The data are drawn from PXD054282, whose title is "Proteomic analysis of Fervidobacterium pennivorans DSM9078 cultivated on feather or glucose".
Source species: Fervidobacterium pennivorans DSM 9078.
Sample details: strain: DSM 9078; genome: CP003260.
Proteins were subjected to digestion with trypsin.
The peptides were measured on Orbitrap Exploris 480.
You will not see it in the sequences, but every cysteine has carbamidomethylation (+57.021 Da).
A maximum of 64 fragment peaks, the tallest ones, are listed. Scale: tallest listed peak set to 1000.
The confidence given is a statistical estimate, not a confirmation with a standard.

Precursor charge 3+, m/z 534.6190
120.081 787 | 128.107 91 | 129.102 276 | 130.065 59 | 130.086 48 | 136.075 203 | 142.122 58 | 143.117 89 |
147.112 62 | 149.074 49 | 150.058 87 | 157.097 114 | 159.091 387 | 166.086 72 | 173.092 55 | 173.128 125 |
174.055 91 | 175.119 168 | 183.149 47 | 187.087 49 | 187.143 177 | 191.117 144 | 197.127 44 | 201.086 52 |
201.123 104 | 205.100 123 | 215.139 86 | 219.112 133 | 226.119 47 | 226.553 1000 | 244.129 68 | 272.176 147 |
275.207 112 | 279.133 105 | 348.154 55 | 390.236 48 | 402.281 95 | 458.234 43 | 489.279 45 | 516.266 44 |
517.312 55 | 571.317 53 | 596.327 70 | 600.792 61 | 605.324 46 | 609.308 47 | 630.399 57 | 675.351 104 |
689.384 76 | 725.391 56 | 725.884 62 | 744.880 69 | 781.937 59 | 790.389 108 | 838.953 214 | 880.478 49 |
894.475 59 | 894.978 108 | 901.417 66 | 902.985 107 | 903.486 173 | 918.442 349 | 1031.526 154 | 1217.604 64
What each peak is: 175.119 is y1 +R, 489.279 is y4 +EGK, 675.351 is y5 +W, 790.389 is y6 +D, 918.442 is y7 +Q, 1031.526 is y8 +I, 516.266 is y8^2+, 1217.604 is y9 +W, 609.308 is y9^2+, 744.880 is y12^2+ +TGL, 215.139 is b2 +IT, 571.317 is b5 +GLW, 901.417 is y7-NH3, 600.792 is y9-NH3^2+, 197.127 is b2-H2O, 187.143 is a2, 159.091 is imm(W)
Match: ITGLWIQDWEGKR (0.99)
Modified residues: none
Elemental formula: C74H112N20O20
Precursor mass error: -0.6 ppm
Intensity explained: 26%
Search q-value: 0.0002
Protein match: Family 31 glycosyl hydrolase, alpha-glucosidase (Ferpe_1231, H9UCS6)
Location: 270-282
Taxon: Fervidobacterium pennivorans
Observed mass: 1600.835 Da
Residues the ladder does not order: G3-L4, E10-K12